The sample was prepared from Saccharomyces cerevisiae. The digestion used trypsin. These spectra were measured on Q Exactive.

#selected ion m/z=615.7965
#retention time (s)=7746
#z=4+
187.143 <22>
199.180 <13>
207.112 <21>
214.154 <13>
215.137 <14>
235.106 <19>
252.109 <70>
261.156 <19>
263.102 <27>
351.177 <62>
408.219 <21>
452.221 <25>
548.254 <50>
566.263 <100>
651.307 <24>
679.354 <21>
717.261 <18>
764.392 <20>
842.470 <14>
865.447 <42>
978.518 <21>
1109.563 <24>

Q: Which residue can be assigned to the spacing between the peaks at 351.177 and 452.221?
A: Gap 101.044: threonine (T), residue mass 101.048.

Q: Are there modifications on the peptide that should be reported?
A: No, none.

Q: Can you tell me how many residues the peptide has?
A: 21 residues.

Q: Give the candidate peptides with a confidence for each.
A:
#1 NHVTNISFDDAHMLTLNEFNK, probability 0.99

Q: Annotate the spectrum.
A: 187.143 = internal LT-28; 207.112 = internal SF-28; 215.137 = internal LT; 235.106 = internal SF; 252.109 = b2; 261.156 = y2; 263.102 = internal FD; 351.177 = b3; 408.219 = y3; 452.221 = b4; 548.254 = b5-18; 566.263 = b5; 651.307 = y5; 679.354 = b6; 764.392 = y6; 865.447 = y7; 978.518 = y8; 1109.563 = y9

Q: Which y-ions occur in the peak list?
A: y2, y3, y5, y6, y7, y8 and y9.

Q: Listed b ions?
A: b2, b3, b4, b5 and b6.

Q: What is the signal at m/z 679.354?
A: The peak at m/z 679.354 comes from b6, that is, the first 6 residues (NHVTNI), charge 1+.

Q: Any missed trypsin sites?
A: None.